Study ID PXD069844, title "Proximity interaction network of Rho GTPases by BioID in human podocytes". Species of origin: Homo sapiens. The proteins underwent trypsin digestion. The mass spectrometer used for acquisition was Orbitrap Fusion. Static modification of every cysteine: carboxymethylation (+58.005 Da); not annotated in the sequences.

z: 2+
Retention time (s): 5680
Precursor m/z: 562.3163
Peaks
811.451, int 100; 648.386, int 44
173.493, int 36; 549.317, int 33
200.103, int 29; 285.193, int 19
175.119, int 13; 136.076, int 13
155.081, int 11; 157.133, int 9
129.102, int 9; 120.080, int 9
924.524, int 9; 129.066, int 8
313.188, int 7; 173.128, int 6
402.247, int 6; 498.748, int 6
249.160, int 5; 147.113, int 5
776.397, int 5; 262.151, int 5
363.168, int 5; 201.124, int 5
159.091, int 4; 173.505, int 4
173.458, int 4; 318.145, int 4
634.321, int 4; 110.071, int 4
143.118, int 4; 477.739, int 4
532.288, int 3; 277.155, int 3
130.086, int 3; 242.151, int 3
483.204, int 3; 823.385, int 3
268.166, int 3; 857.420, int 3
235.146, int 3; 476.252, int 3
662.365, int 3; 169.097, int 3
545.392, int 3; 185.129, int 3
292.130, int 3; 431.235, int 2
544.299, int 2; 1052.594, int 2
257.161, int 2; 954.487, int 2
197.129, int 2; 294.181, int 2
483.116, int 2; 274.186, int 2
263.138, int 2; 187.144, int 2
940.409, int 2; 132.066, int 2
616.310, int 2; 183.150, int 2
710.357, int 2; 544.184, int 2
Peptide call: AGAIYVFQVR
Est. probability: 99%
Other contenders: nothing close
Elemental formula: C53H82N14O13
Calculated monoisotopic mass: 1122.6186 Da
Error: -0.5 ppm
Intensity explained: 65%
Bond coverage: 9 of 9
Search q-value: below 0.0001
Protein: Ephrin type-B receptor 2 (EPHB2, P29323)
Residues: 500-509
Protein's organism: Homo sapiens
Marked peaks: 120.080: imm F | 129.066: b2 | 136.076: imm Y | 157.133: internal AI-CO | 175.119: y1 | 185.129: internal AI | 200.103: b3 | 235.146: internal YV-CO | 242.151: internal GAI | 249.160: internal IY-CO | 257.161: y2-NH3 | 263.138: internal YV | 274.186: y2 | 277.155: internal IY | 285.193: a4 | 313.188: b4 | 402.247: y3 | 476.252: b5 | 532.288: y4-NH3 | 549.317: y4 | 648.386: y5 | 811.451: y6 | 924.524: y7 | 1052.594: y9